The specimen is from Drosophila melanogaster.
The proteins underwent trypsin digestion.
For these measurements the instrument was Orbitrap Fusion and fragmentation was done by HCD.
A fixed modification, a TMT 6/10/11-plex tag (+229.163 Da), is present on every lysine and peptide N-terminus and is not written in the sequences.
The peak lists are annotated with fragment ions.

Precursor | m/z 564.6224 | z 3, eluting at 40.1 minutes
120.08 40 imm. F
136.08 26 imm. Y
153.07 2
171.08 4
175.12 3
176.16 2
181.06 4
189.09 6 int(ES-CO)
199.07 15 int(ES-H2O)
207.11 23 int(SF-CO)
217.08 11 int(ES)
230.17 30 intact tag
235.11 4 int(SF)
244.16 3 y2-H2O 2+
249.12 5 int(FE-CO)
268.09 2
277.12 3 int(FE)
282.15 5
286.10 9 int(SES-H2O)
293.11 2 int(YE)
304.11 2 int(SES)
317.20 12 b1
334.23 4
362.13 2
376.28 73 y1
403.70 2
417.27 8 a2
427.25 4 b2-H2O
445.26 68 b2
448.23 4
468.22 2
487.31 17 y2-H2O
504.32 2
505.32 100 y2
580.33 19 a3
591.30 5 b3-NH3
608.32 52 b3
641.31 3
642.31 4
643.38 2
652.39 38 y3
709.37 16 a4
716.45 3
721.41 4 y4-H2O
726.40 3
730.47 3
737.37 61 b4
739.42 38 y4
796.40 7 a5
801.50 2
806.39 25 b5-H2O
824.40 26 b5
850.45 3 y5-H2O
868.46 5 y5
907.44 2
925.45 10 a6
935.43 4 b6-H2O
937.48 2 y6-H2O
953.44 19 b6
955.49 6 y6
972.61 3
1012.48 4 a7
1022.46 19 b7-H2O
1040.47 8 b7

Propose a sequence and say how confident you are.
SQYESESFEK (confidence 99%)

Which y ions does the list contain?
y1, y2, y3, y4, y5 and y6.